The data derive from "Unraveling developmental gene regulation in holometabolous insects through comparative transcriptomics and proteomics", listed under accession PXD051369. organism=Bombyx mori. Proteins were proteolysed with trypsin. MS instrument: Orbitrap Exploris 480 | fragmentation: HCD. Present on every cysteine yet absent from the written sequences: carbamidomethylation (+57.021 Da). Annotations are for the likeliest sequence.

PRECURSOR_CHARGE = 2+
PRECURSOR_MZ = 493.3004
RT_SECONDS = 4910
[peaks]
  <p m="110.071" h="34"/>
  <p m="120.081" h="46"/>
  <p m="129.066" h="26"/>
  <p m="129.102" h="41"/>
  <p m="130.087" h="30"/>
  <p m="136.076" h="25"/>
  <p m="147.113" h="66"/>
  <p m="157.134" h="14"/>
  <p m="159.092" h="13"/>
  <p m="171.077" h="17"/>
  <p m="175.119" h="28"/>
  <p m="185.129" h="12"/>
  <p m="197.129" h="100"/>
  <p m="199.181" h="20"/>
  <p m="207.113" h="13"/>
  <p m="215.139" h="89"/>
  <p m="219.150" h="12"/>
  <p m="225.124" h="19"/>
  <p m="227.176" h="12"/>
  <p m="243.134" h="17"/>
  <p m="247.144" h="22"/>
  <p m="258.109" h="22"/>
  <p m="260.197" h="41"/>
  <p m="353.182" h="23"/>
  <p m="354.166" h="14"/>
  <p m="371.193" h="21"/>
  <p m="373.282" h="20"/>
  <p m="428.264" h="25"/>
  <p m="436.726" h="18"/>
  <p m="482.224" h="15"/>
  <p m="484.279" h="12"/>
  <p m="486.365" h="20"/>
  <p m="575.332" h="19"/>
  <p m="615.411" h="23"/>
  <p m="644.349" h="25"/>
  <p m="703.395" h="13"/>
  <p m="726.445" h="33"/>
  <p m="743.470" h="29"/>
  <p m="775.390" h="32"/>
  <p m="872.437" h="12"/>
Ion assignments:
y1-H2O: 129.102
y1-NH3: 130.087
y1: 147.113
int LL-CO: 199.181
a2: 215.139
b2-H2O: 225.124
int LL: 227.176
b2: 243.134
int QE: 258.109
y2: 260.197
b3-H2O: 353.182
b3-NH3: 354.166
b3: 371.193
y3: 373.282
b4-H2O: 482.224
int IQEL: 484.279
y4: 486.365
y5: 615.411
y6-NH3: 726.445
y6: 743.470
Putative peptide: EIQELLLK
How sure: 0.99
Elemental formula: C45H80N10O14
Intensity explained: 53%
Bonds covered: 6 of 7
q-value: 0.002
Protein: Kinesin motor domain-containing protein (A0A8R2LWA4)
Protein positions: 413-420
Precursor neutral mass: 984.586 Da
Stretches of unproven order: E1-I2